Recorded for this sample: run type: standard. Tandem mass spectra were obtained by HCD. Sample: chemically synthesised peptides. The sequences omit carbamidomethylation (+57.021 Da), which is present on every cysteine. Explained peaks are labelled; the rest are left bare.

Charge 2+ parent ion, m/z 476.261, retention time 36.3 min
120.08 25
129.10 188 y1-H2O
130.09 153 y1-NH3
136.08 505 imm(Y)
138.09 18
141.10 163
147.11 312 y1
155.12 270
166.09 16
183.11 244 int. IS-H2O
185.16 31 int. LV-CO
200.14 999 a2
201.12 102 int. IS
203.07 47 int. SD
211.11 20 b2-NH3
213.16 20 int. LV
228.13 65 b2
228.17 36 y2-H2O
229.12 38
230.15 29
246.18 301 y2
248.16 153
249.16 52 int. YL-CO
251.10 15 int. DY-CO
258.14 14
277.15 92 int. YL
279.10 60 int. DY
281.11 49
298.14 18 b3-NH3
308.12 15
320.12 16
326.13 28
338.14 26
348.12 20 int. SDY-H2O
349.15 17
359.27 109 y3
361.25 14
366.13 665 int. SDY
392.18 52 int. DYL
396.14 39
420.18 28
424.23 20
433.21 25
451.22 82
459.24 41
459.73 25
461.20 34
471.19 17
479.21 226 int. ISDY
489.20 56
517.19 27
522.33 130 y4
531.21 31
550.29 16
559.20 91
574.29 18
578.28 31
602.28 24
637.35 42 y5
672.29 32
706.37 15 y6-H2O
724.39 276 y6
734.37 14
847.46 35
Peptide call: NISDYLVK (prob. 0.99)
Modified residues: none
Elemental formula: C43H70N10O14
Measured neutral mass: 950.507 Da
Stretches of unproven order: N1-I2